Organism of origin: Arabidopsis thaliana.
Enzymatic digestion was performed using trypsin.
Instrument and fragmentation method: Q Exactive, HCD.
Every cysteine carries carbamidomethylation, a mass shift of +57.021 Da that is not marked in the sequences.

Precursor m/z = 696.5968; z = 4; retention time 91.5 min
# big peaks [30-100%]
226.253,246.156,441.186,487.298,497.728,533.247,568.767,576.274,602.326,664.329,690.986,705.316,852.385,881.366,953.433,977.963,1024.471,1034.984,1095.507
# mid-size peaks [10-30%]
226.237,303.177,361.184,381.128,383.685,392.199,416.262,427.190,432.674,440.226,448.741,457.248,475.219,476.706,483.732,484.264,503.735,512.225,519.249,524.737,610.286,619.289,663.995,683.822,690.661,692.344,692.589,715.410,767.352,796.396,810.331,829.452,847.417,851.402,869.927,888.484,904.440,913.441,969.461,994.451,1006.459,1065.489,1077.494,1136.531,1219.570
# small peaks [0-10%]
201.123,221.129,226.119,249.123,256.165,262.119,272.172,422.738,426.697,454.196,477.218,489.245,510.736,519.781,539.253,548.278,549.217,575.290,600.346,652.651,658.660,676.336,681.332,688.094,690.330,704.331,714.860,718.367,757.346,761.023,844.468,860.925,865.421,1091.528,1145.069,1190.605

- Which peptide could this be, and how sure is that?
  KKEDENFSIVHTYFSENLDAIQR, confident, 99%

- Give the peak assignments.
  303.177: y2
416.262: y3
487.298: y4
602.326: y5
690.330: b17+++
692.344: prec-NH3++++
692.589: prec-NH3++++ 13C
714.860: b12++
715.410: y6
796.396: b13++
829.452: y7
860.925: b14-H2O++
869.927: b14++
904.440: b15-H2O++
913.441: b15++
977.963: b16++
1034.984: b17++
1091.528: b9
1190.605: b10